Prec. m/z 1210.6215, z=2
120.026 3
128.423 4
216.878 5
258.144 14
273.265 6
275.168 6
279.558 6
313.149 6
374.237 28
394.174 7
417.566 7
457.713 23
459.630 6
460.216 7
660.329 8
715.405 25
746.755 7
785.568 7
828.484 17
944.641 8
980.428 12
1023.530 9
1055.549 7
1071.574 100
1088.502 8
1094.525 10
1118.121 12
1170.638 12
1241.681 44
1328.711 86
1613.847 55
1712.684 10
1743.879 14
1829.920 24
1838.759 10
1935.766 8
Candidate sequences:
1) AALSTFSEGDLSAVNELNNLVQK [90%]
Modified residues: none
Formula: C104H170N28O38
Monoisotopic mass: 2419.2231 Da
Error: +2.2 ppm
Intensity explained: 68%
Bond coverage: 10 of 22
Order not fixed by the main ion series: A1-F6, S7-E8, G9-L11, N15-E16, N18-L20, Q22-K23
Fragment annotation: y2-NH3 258.144, y2 275.168, y3 374.237, b7-H2O 660.329, y6 715.405, y7 828.484, y9 1071.574, y10 1170.638, y11 1241.681, y12 1328.711, y15 1613.847, y17 1829.920

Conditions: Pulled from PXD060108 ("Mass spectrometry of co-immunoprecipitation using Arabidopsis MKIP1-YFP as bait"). The sample was prepared from Arabidopsis thaliana. Sample details: strain: Col-0; extract: anti-YFP co-immunoprecipitate. The enzyme used for digestion was trypsin. The mass spectrometer used for acquisition was Q Exactive. Processing: isotope clusters collapsed and converted to charge 1; other peaks left as measured.